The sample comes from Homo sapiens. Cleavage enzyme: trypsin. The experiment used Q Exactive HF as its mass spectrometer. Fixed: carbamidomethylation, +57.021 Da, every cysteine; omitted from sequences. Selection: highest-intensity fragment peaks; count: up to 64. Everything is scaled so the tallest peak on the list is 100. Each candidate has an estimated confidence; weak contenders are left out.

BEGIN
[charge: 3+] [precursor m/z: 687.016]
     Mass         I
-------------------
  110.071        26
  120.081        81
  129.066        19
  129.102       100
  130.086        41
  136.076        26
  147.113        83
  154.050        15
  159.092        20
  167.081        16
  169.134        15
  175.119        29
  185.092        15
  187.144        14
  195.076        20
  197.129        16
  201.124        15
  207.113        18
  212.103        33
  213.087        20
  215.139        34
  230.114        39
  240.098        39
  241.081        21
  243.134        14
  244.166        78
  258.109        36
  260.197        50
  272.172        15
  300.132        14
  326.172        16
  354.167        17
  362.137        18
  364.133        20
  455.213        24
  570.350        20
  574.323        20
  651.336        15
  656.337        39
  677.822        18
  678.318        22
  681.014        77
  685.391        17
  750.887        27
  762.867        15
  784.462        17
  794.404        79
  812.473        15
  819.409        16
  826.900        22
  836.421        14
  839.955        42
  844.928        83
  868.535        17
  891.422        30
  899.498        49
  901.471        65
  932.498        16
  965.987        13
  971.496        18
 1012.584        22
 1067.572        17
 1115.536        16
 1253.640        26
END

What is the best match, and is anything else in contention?
QELTSQAERAEELGQELK (0.99)

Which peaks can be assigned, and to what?
129.102 → y1-H2O
130.086 → y1-NH3
147.113 → y1
187.144 → int. LT-CO
197.129 → int. LT-H2O
215.139 → int. LT
230.114 → a2
240.098 → b2-H2O
241.081 → b2-NH3
243.134 → int. EL
258.109 → b2
260.197 → y2
354.167 → b3-NH3
455.213 → b4-NH3
574.323 → y5
651.336 → y11(2+)
677.822 → b12-H2O(2+)
678.318 → b12-H2O(2+) isotope
681.014 → p-H2O(3+)
750.887 → y13(2+)
762.867 → b14-H2O(2+)
794.404 → y14(2+)
826.900 → b15-H2O(2+)
836.421 → y15-NH3(2+)
844.928 → y15(2+)
891.422 → b16-H2O(2+)
901.471 → y16(2+)
965.987 → y17(2+)

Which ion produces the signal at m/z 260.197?
The peak at m/z 260.197 comes from y2, that is, the last 2 residues (LK), charge 1+.

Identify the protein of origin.
Nuclear mitotic apparatus protein 1 (NUMA1, Q14980), residues 1313 to 1330.

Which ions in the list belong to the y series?
y1, y2, y5, y11, y13, y14, y15, y16 and y17.